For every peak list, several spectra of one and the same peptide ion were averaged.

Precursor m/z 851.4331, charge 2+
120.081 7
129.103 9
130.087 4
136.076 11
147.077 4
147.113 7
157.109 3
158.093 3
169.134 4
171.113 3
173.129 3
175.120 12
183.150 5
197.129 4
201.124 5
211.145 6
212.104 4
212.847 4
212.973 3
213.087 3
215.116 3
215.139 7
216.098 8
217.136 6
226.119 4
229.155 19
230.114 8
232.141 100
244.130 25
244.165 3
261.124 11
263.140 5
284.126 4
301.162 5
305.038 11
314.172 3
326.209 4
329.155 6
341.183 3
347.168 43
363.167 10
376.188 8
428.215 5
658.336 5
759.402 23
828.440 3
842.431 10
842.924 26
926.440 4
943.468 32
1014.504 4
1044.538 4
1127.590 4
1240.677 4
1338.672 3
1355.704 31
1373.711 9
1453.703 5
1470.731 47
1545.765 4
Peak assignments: 175.120: y1+ | 232.141: y2+ | 347.168: y3+ | 759.402: y7+ | 1044.538: y10+ | 1545.765: y14+ | 658.336: b5+ | 828.440: b7+ | 943.468: b8+ | 1014.504: b9+ | 1127.590: b10+ | 1240.677: b11+ | 1355.704: b12+ | 1470.731: b13+ | 157.109: y1-H2O+ | 158.093: y1-NH3+ | 215.116: y2-NH3+ | 329.155: y3-H2O+ | 926.440: b8-NH3+ | 1338.672: b12-NH3+ | 1453.703: b13-NH3+ | 842.431: precursor-H2O++ | 842.924: precursor-NH3++ | 171.113: int. AV | 428.215: int. QEAV
Candidate: RMLQEAVDALLDN(+0.98)GR, 99%
PTMs: deamidation on N13
Calculated monoisotopic mass: 1700.8516 Da
Backbone bonds with an ion: 10 of 14
Protein match: DNA-directed RNA polymerase subunit beta' (rpoC, P0A8T7)
Organism: Escherichia coli

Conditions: The sample material stems from Escherichia coli. The fragmentation method was HCD.